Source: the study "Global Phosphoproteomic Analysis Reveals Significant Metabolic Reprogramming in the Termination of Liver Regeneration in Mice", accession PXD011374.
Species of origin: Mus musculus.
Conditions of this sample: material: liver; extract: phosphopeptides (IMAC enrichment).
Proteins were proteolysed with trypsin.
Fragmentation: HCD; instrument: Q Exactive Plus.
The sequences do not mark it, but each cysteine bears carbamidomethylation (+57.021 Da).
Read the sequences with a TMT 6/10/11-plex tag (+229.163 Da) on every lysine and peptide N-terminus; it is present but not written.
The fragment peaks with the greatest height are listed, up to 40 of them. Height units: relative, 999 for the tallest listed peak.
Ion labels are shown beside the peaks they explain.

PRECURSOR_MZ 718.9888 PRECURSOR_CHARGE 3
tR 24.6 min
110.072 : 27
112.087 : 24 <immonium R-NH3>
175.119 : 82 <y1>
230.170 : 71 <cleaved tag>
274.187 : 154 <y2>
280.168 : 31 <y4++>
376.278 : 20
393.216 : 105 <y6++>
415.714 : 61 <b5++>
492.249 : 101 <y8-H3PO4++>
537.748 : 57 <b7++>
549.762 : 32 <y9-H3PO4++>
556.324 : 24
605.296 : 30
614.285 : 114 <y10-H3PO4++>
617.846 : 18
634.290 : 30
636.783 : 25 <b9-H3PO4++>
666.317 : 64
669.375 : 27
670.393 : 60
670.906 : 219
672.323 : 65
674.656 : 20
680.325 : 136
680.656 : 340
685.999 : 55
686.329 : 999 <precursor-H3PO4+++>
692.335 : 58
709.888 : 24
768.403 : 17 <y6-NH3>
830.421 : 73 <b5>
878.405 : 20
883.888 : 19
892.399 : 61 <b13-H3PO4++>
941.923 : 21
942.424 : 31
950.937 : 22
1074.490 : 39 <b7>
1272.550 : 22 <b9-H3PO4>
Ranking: {"EREADEDS[+79.9663]EPEREVR": "secure, 99%"}
Modified residues: phosphorylation on S8 | Elemental formula: C80[13C]4H137N25[15N]O38P | Theoretical neutral mass: 2153.9429 Da | Error: +0.8 ppm | Protein's organism: Mus musculus | Observed mass: 2153.945 Da